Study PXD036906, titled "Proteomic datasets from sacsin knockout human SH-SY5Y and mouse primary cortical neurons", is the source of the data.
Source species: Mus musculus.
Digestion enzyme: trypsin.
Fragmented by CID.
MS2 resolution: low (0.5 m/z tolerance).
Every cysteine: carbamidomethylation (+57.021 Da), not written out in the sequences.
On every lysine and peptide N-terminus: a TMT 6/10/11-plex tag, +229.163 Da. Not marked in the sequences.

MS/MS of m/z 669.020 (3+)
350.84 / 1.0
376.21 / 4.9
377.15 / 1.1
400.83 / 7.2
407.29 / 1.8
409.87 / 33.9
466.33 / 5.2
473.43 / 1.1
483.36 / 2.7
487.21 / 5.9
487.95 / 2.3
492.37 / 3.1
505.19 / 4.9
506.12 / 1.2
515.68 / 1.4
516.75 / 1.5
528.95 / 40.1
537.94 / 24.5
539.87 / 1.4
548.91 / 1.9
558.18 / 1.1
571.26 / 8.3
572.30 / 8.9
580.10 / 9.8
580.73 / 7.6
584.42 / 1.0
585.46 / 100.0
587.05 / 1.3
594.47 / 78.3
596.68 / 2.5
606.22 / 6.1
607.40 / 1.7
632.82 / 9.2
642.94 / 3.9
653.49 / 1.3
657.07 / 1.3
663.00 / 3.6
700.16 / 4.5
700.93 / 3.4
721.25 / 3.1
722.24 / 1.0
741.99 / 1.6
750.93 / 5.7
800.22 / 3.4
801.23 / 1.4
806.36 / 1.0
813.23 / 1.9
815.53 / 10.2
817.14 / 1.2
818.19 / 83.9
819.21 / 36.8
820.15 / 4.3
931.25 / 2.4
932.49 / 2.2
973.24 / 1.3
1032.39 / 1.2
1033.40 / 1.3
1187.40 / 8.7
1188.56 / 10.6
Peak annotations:
mz,ion
376.21,y1
505.19,y2
606.22,y3
721.25,y4
818.19,y5
409.87,y5 2+
931.25,y6
466.33,y6 2+
596.68,y8 2+
537.94,b7 2+
1187.40,b8
594.47,b8 2+
642.94,b9 2+
750.93,b11 2+
815.53,b12 2+
800.22,y5-H2O
528.95,b7-H2O 2+
585.46,b8-H2O 2+ or b3
663.00,precursor-H2O 3+
506.12,y2 isotope
607.40,y3 isotope
722.24,y4 isotope
801.23,y5-H2O isotope
819.21,y5 isotope
Leading candidate: FHADICTLPDTEK (confident, 99%)
Modifications: only the fixed ones
Matched intensity: 80%
Cleavages seen: 7 of 12